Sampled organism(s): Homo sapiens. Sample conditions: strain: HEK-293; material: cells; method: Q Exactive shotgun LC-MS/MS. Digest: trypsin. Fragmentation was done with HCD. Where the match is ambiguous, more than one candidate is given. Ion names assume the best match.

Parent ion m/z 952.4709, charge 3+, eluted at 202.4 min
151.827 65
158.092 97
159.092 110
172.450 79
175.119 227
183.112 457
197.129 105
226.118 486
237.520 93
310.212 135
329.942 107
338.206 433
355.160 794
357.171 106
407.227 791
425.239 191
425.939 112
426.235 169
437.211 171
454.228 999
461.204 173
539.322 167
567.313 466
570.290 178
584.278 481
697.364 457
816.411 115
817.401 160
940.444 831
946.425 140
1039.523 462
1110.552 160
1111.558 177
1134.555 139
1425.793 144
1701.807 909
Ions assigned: y1 +R 175.12 | y3 +FD 437.21 | y4 +F 584.28 | y5 +I 697.36 | y7 +NE 940.44 | y8 +V 1039.52 | y9 +A 1110.55 | y14 1701.81 | y19 2+ 1134.56 | b3 +(-17.03)-QLI 338.21 | b4 +S 425.24 | y1-NH3 158.09 | b4-H2O 407.23 | b5-H2O 570.29 | a2 197.13 | a3 310.21 | internal-PQ 226.12 | internal-PQE 355.16 | internal-PQEV 454.23 | internal-PTFD 461.20 | internal-PQEVI 567.31 | y9 13C 1111.56
Candidate: (-17.03)-QLISYPQEVIPTFDMAVNEIFFDR
Conf.: 90%
Calculated monoisotopic mass: 2854.3888 Da
Organism: Homo sapiens
Order taken from the database: Q1-I3, P6-I10, P11-M15, N18-E19, F22-D23